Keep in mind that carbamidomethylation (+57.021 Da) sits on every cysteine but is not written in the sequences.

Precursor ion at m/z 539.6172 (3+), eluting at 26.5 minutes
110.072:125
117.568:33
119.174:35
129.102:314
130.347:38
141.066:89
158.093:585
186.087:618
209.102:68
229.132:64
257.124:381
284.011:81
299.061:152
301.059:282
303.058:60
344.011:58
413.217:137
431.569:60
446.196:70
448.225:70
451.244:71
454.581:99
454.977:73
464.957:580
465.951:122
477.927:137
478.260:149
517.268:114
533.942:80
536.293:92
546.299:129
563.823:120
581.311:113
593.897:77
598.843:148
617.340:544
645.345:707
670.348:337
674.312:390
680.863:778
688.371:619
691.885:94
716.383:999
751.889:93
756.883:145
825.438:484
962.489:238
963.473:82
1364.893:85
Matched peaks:
- y5, 546.30
- y6 +A, 617.34
- y7 +A, 688.37
- y8 +H, 825.44
- y8^2, 413.22
- y9 +H, 962.49
- y10^2 +A, 517.27
- y11^2 +K, 581.31
- y13^2 +GA, 645.35
- y14^2 +A, 680.86
- y15^2 +A, 716.38
- y16^2 +A, 751.89
- b2 +NA, 186.09
- b3 +A, 257.12
- a2, 158.09
- a3, 229.13
- p-NH3^3, 533.94
- internal AH, 209.10
- imm H, 110.07
Matches:
1) NAAAGAKAHHAAGQSVR [very high]
Modified residues: none
Elemental formula: C66H109N27O21
Protein: CLIP-associating protein 2 (CLASP2, O75122)
Protein positions: 375-391
Precursor neutral mass: 1615.830 Da

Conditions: Derived from Homo sapiens. Frag. method: HCD.